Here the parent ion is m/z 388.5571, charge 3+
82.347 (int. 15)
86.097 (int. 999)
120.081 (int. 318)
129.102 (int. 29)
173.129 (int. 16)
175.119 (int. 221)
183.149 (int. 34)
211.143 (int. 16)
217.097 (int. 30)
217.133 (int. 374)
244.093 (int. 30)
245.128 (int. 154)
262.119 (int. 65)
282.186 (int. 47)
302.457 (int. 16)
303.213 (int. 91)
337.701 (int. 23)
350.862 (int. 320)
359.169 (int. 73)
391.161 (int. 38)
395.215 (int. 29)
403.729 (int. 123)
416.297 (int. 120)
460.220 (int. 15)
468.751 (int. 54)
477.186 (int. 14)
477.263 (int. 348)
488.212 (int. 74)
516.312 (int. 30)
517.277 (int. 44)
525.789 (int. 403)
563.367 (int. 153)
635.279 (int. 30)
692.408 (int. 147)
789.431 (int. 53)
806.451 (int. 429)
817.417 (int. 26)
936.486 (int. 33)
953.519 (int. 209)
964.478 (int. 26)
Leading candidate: IPFNEFLKR, probability 99%
PTMs: none
Calculated mass: 1162.6499 Da
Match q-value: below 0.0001
Observed mass: 1162.649 Da
Identified fragments: y1 at 175.119, y2 at 303.213, y3 at 416.297, y4 at 563.367, y4²⁺ at 282.186, y5 at 692.408, y6 at 806.451, y6²⁺ at 403.729, y7 at 953.519, y7²⁺ at 477.263, y8²⁺ at 525.789, y8³⁺ at 350.862, b2 at 211.143, y5-H2O²⁺ at 337.701, y6-NH3 at 789.431, y6-NH3²⁺ at 395.215, y7-NH3 at 936.486, y7-NH3²⁺ at 468.751, y8-NH3²⁺ at 517.277, a2 at 183.149, internal-PF-CO at 217.133, internal-NE at 244.093, internal-PF at 245.128, internal-FN at 262.119, internal-PFN at 359.169, internal-FNE at 391.161, internal-PFNE at 488.212, internal-PFNEF at 635.279, L/I immonium at 86.097, F immonium at 120.081

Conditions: The sample derives from Nasonia vitripennis. The sample was digested using trypsin. Acquisition was done on Q Exactive HF.